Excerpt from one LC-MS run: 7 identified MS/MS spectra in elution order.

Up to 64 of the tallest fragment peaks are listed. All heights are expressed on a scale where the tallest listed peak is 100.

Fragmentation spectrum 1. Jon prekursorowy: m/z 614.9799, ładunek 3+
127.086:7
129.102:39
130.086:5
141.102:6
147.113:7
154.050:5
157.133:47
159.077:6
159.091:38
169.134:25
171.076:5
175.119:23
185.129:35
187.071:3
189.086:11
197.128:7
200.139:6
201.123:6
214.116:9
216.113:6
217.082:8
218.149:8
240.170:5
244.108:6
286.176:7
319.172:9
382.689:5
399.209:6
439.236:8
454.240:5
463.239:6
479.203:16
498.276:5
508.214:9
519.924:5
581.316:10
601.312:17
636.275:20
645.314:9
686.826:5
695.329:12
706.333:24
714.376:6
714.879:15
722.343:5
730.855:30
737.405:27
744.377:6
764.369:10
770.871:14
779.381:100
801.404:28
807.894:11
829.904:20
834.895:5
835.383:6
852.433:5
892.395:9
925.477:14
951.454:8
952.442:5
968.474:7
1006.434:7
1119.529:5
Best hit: ALTPANRLNGEGGLC[+57.0215]GSR - high
Backbone bonds with an ion: 11 of 17; Neutral mass: 1841.918 Da; Stretches of unproven order: A1-L2, N6-R7, G10-E11, G12-L14, G16-S17
Peak identities: 779.381 -> y15^2, 157.133 -> a2, 185.129 -> b2, 730.855 -> y14^2, 706.333 -> y7, 175.119 -> y1, 829.904 -> y16^2, 479.203 -> y4, 770.871 -> y15-NH3^2, 695.329 -> y13^2, 319.172 -> y3, 892.395 -> y9, 1006.434 -> y10, 286.176 -> b3, 686.826 -> y13-NH3^2, 722.343 -> y14-NH3^2, 519.924 -> y15^3, 1119.529 -> y11
Probably co-isolated: DAGWGVM[+15.9949]VSHR/2 at m/z 615.79, with 187.071 -> b2, 399.209 -> y3, 498.276 -> y4, 645.314 -> y5, 744.377 -> y6, 801.404 -> y7

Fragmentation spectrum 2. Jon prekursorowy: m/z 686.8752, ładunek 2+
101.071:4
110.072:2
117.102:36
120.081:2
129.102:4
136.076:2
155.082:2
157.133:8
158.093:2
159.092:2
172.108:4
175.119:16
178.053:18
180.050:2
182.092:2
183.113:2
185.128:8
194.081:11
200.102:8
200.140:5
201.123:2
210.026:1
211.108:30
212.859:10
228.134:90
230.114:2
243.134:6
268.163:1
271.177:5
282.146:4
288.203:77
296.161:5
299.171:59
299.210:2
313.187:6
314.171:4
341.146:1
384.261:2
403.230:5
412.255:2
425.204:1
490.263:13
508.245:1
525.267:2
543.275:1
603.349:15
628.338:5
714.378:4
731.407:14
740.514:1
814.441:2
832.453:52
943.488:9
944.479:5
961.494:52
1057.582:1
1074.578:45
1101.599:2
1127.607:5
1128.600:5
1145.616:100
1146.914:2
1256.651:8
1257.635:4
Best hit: VQALETQLSDLR - high
Backbone bonds with an ion: 10 of 11; Neutral mass: 1371.736 Da; Stretches of unproven order: V1-Q2
Peak identities: 1145.616 -> y10, 228.134 -> b2, 288.203 -> y2, 299.171 -> b3, 961.494 -> y8, 832.453 -> y7, 1074.578 -> y9, 211.108 -> b2-NH3, 175.119 -> y1, 603.349 -> y5, 731.407 -> y6, 490.263 -> y4, 943.488 -> y8-H2O, 185.128 -> int AL, 200.102 -> int QA, 157.133 -> int AL-CO, 1256.651 -> y11-NH3, 313.187 -> int QAL, 243.134 -> int LE, 628.338 -> y11-H2O^2, 1128.600 -> y10-H2O M+1, 1127.607 -> y10-H2O, 271.177 -> a3, 403.230 -> y3, 200.140 -> a2, 296.161 -> int ALE-H2O, 172.108 -> int QA-CO, 714.378 -> y6-NH3, 282.146 -> b3-NH3, 314.171 -> int ALE, 101.071 -> imm. Q, 412.255 -> b4, 384.261 -> a4, 814.441 -> y7-H2O, 230.114 -> int TQ, 158.093 -> y1-NH3, 183.113 -> int LS-H2O, 201.123 -> int LS

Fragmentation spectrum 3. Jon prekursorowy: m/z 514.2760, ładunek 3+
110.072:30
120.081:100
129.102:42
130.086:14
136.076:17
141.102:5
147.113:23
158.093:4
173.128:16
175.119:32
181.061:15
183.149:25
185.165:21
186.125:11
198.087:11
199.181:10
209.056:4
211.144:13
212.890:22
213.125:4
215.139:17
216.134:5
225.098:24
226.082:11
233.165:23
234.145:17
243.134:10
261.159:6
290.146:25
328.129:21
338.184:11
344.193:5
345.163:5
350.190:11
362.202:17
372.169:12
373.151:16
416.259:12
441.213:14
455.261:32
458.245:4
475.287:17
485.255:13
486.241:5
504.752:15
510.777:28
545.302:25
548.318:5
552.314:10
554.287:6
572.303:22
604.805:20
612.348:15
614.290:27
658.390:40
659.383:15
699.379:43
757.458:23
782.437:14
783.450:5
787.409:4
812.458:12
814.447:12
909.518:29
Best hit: QNFLEPLSHLQSK - high
Backbone bonds with an ion: 8 of 12; Neutral mass: 1539.806 Da; Stretches of unproven order: Q1-E5
Peak identities: 120.081 -> imm. F, 699.379 -> y6, 129.102 -> y1-H2O, 455.261 -> y8^2, 110.072 -> imm. H, 909.518 -> y8, 510.777 -> y9-H2O^2, 614.290 -> b5-H2O, 183.149 -> int PL-CO, 225.098 -> b2-H2O, 147.113 -> y1, 233.165 -> int FL-CO, 215.139 -> int LE-CO, 362.202 -> y3, 475.287 -> y4, 234.145 -> y2, 373.151 -> b3-NH3, 612.348 -> y5, 130.086 -> y1-NH3, 485.255 -> b4-H2O, 211.144 -> int PL, 812.458 -> y7, 372.169 -> b3-H2O, 226.082 -> b2-NH3, 350.190 -> y6^2, 338.184 -> int LSH, 243.134 -> int LE, 261.159 -> int FL, 344.193 -> y3-H2O, 216.134 -> y2-H2O, 548.318 -> int PLSHL, 486.241 -> b4-NH3
Probably co-isolated: AGKIDSPLVLEQLR/3 at m/z 513.64, with 175.119 -> y1, 416.259 -> y3, 545.302 -> y4, 572.303 -> b6, 658.390 -> y5, 757.458 -> y6, 782.437 -> b8

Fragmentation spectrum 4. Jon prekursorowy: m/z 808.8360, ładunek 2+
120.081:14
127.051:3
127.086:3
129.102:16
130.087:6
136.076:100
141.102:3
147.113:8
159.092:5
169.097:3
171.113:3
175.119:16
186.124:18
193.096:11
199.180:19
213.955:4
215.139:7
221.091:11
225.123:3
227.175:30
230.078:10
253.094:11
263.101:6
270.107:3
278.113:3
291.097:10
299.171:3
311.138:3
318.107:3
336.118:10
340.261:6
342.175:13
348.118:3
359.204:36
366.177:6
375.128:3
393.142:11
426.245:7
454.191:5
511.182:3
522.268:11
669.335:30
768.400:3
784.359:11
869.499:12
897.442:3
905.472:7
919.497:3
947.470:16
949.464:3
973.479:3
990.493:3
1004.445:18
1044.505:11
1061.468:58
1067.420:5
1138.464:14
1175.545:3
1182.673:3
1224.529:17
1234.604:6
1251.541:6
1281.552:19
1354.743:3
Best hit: GDYGYGGYDFYPSR - high
Backbone bonds with an ion: 9 of 13; Neutral mass: 1615.657 Da; Stretches of unproven order: G1-Y3, G7-Y8, P12-S13
Peak identities: 136.076 -> imm. Y, 1061.468 -> y9, 359.204 -> y3, 669.335 -> y5, 1281.552 -> y11, 1004.445 -> y8, 1224.529 -> y10, 175.119 -> y1, 120.081 -> imm. F, 342.175 -> y3-NH3, 784.359 -> y6, 522.268 -> y4, 221.091 -> int YG, 393.142 -> b4, 193.096 -> int YG-CO, 336.118 -> b3, 263.101 -> int DF, 311.138 -> int FY, 318.107 -> b3-H2O, 375.128 -> b4-H2O, 278.113 -> int GYG

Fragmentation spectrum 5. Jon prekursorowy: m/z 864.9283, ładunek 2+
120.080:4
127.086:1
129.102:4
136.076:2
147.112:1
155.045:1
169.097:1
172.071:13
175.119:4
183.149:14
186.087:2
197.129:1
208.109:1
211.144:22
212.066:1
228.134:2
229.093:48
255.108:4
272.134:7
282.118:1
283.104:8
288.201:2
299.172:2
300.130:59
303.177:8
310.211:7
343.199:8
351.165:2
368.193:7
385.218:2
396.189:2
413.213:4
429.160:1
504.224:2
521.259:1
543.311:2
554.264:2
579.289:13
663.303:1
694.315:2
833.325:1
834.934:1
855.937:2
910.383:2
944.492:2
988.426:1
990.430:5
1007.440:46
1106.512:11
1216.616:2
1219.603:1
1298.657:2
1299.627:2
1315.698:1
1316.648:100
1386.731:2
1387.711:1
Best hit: NGGAIPIVPSEDFEQR - high
Backbone bonds with an ion: 12 of 15; Neutral mass: 1727.842 Da; Stretches of unproven order: N1-G2, S10-E11, F13-E14
Peak identities: 1316.648 -> y11, 300.130 -> b4, 229.093 -> b3, 1007.440 -> y8, 211.144 -> int IP, 183.149 -> int IP-CO, 579.289 -> y4, 172.071 -> b2, 1106.512 -> y9, 303.177 -> y2, 283.104 -> b4-NH3, 310.211 -> int PIV, 272.134 -> a4, 175.119 -> y1, 120.080 -> imm. F, 413.213 -> b5, 385.218 -> a5, 1299.627 -> y11-NH3, 396.189 -> b5-NH3, 694.315 -> y5, 910.383 -> y7, 186.087 -> int GGA, 299.172 -> int GGAI, 504.224 -> y8^2, 212.066 -> b3-NH3, 1219.603 -> y10, 155.045 -> b2-NH3, 429.160 -> int PSED, 282.118 -> b4-H2O, 197.129 -> int VP

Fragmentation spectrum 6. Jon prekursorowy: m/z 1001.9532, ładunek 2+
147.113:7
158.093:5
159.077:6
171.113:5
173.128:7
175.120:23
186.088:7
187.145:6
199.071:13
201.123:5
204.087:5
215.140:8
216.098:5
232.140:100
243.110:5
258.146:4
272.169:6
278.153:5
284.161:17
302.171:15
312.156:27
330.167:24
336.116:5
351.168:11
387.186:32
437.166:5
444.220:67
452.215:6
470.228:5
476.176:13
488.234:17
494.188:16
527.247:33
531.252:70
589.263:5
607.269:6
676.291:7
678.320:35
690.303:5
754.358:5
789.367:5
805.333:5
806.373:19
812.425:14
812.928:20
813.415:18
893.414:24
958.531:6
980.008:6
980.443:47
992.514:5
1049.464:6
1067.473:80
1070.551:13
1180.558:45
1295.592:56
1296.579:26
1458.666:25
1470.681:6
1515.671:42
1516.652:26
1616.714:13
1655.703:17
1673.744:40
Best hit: [+42.0106]-SSIGTGYDLSSSQFSPDGR - high
Backbone bonds with an ion: 15 of 18; Neutral mass: 2001.892 Da; Stretches of unproven order: S1-I3, P16-D17
Peak identities: 232.140 -> y2, 1067.473 -> y10, 531.252 -> y5, 444.220 -> y4, 1295.592 -> y12, 980.443 -> y9, 1180.558 -> y11, 1515.671 -> y14, 1673.744 -> y16, 678.320 -> y6, 527.247 -> b6-H2O, 387.186 -> b4, 312.156 -> b3-H2O, 1458.666 -> y13, 893.414 -> y8, 330.167 -> b3, 175.120 -> y1, 806.373 -> y7, 488.234 -> b5, 302.171 -> a3, 1616.714 -> y15, 199.071 -> b2-H2O, 173.128 -> int SI-CO, 1049.464 -> y10-H2O, 159.077 -> int GT, 201.123 -> int SI, 470.228 -> b5-H2O, 216.098 -> int SQ, 171.113 -> int IG, 437.166 -> int TGYD, 336.116 -> int GYD, 158.093 -> y1-NH3, 690.303 -> b7-H2O, 805.333 -> b8-H2O, 258.146 -> int SIG

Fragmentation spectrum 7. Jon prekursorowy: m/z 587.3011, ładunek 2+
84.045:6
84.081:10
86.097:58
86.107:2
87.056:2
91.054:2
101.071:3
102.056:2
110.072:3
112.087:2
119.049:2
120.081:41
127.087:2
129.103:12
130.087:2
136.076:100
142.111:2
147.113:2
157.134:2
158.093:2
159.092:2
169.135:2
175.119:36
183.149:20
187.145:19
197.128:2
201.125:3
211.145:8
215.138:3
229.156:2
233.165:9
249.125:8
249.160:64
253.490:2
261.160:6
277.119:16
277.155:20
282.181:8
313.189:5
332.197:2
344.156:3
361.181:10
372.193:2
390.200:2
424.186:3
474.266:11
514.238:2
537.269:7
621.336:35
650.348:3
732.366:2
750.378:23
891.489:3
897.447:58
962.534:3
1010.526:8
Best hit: YLFEFLADR - high
Backbone bonds with an ion: 7 of 8; Neutral mass: 1172.588 Da; Stretches of unproven order: A7-D8
Peak identities: 136.076 -> imm. Y, 249.160 -> a2, 897.447 -> y7, 86.097 -> imm. L/I, 120.081 -> imm. F, 175.119 -> y1, 621.336 -> y5, 750.378 -> y6, 277.155 -> b2, 277.119 -> int FE, 474.266 -> y4, 361.181 -> y3, 233.165 -> int LF-CO, 249.125 -> int FE-CO, 1010.526 -> y8, 537.269 -> int LFEF, 261.160 -> int LF, 84.045 -> imm. E-H2O, 344.156 -> y3-NH3, 424.186 -> int FEF, 390.200 -> int LFE, 732.366 -> y6-H2O, 158.093 -> y1-NH3, 372.193 -> int LFE-H2O, 332.197 -> int FLA, 102.056 -> imm. E, 112.087 -> imm. R-NH3

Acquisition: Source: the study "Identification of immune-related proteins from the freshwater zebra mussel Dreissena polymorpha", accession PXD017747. The sample was prepared from Dreissena polymorpha. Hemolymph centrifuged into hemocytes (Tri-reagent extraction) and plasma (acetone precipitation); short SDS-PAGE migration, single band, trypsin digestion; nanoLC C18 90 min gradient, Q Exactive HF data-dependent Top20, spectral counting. The protease here was trypsin. MS instrument: Q Exactive HF.